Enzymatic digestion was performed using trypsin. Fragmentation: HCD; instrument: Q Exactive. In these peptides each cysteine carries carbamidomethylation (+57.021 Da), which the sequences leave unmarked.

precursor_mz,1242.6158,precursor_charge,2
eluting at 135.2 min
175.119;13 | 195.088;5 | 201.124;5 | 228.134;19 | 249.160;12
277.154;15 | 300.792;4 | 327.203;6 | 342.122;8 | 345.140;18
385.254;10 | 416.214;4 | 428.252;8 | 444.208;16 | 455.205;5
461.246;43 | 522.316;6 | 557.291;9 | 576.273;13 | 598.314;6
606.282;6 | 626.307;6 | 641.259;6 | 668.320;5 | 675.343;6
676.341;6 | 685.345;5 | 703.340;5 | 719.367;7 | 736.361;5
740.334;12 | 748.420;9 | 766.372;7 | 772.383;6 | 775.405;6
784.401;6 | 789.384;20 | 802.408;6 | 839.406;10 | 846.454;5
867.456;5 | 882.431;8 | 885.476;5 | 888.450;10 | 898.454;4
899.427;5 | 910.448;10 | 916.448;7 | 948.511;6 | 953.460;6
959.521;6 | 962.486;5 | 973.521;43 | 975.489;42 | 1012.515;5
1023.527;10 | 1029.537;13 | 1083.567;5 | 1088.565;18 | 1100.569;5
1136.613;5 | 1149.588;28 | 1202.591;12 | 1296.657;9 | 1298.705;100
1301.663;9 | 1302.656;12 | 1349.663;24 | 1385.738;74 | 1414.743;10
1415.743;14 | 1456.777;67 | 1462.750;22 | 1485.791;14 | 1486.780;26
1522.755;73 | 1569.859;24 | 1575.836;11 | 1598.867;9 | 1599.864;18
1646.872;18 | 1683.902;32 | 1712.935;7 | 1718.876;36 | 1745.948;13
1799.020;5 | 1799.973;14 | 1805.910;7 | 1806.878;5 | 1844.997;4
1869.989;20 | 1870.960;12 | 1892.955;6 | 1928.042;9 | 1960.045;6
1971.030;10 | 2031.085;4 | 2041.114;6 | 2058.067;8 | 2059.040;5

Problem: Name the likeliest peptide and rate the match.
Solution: {"YILSDSSPVPEFPVAYLTSENR": "firm"}

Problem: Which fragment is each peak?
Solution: 175.119 [y1+], 249.160 [a2+], 277.154 [b2+], 606.282 [y5+], 719.367 [y6+], 802.408 [y14-H2O++], 882.431 [y7+], 953.460 [y8+], 962.486 [b9+], 1149.588 [y10+], 1296.657 [y11+], 1522.755 [y13+], 1718.876 [y15+], 1805.910 [y16+], 1892.955 [y17+]

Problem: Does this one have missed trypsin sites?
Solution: No missed sites.

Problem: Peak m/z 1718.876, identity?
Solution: The annotation at m/z 1718.876 is y15+, which stands for the last 15 residues (PVPEFPVAYLTSENR), charge 1+.